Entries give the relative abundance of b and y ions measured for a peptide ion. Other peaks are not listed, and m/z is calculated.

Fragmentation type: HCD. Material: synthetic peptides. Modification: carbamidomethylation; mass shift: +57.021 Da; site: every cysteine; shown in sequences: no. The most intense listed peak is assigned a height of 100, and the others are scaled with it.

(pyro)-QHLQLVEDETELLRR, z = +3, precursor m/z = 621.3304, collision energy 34
	175.119, int 11 y1
	249.098, int 100 b2
	279.198, int 3 y4 2+
	331.220, int 1 y2
	362.182, int 27 b3
	394.243, int 7 y6 2+
	444.304, int 1 y3
	458.764, int 22 y7 2+
	490.241, int 23 b4
	516.278, int 11 y8 2+
	557.388, int 3 y4
	580.799, int 14 y9 2+
	603.325, int 7 b5
	630.333, int 37 y10 2+
	686.875, int 48 y11 2+
	702.393, int 1 b6
	750.904, int 40 y12 2+
	787.478, int 2 y6
	807.446, int 37 y13 2+
	916.521, int 2 y7
	1031.548, int 1 y8

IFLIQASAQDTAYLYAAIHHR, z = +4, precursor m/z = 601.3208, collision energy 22
	261.160, int 24 b2
	374.244, int 24 b3
	487.328, int 7 b4
	520.264, int 28 y13 3+
	543.943, int 21 y14 3+
	572.307, int 28 y9 2+
	607.825, int 38 y10 2+
	615.386, int 17 b5
	639.318, int 17 y17 3+
	658.349, int 38 y11 2+
	677.013, int 7 y18 3+
	686.424, int 17 b6
	714.708, int 7 y19 3+
	715.862, int 100 y12 2+
	779.892, int 62 y13 2+
	815.410, int 45 y14 2+
	844.493, int 3 b8
	858.926, int 28 y15 2+
	894.445, int 28 y16 2+
	958.474, int 7 y17 2+

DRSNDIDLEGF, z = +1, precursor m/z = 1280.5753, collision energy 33
	272.135, int 8 b2
	359.167, int 3 b3
	473.210, int 12 b4
	588.237, int 71 b5
	701.321, int 16 b6
	816.348, int 100 b7
	929.432, int 4 b8
	1058.475, int 17 b9
	1115.496, int 4 b10
	1165.548, int 29 y10

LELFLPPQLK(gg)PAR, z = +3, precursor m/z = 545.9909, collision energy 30
	175.119, int 2 y1
	243.134, int 23 b2
	343.209, int 7 y3
	356.218, int 4 b3
	462.275, int 9 y7 2+
	503.286, int 3 b4
	510.801, int 100 y8 2+
	567.343, int 8 y9 2+
	585.347, int 3 y4
	616.370, int 2 b5
	697.419, int 1 y11 2+
	698.431, int 5 y5
	810.476, int 1 b7
	826.489, int 2 y6
	923.542, int 12 y7
	1020.595, int 17 y8

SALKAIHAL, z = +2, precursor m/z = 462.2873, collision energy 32
	132.102, int 84 y1
	159.076, int 44 b2
	203.139, int 43 y2
	326.711, int 18 y6 2+
	340.198, int 73 y3
	361.221, int 100 b7 2+
	383.253, int 27 y7 2+
	396.740, int 29 b8 2+
	453.282, int 38 y4
	471.293, int 24 b5
	524.319, int 41 y5
	584.377, int 38 b6
	652.414, int 66 y6
	721.436, int 39 b7
	765.498, int 25 y7

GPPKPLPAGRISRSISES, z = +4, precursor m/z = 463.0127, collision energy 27
	106.050, int 9 y1
	155.081, int 24 b2
	239.145, int 1 b5 2+
	252.134, int 2 b3
	295.687, int 5 b6 2+
	344.213, int 2 b7 2+
	380.229, int 3 b4
	420.562, int 31 y12 3+
	477.282, int 3 b5
	490.607, int 3 y14 3+
	509.975, int 1 b15 3+
	533.306, int 7 y15 3+
	538.986, int 7 b16 3+
	546.294, int 6 y10 2+
	565.656, int 43 y16 3+
	581.812, int 25 y11 2+
	582.000, int 25 b17 3+
	590.366, int 12 b6
	598.007, int 3 y17 3+
	630.339, int 97 y12 2+
	686.881, int 2 y13 2+
	735.407, int 100 y14 2+
	799.455, int 2 y15 2+

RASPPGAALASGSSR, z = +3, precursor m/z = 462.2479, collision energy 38
	158.092, int 11 b3 2+
	175.119, int 22 y1
	228.146, int 4 b2
	255.145, int 1 b5 2+
	262.151, int 2 y2
	283.656, int 6 b6 2+
	315.178, int 13 b3
	319.174, int 14 b7 2+
	349.183, int 5 y3
	354.693, int 9 b8 2+
	406.204, int 32 y4
	412.230, int 4 b4
	493.237, int 74 y5
	564.274, int 86 y6
	566.305, int 59 b6
	637.342, int 72 b7
	677.358, int 20 y7
	708.379, int 100 b8
	748.395, int 7 y8
	821.463, int 6 b9
	876.453, int 3 y10

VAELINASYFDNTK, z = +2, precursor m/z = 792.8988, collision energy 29
	171.113, int 34 b2
	248.160, int 4 y2
	300.155, int 67 b3
	362.203, int 11 y3
	413.239, int 54 b4
	477.230, int 10 y4
	526.324, int 5 b5
	624.299, int 17 y5
	711.404, int 4 b7
	787.362, int 18 y6
	874.394, int 46 y7
	945.431, int 36 y8
	1059.474, int 100 y9
	1172.558, int 54 y10
	1285.642, int 24 y11
	1414.685, int 5 y12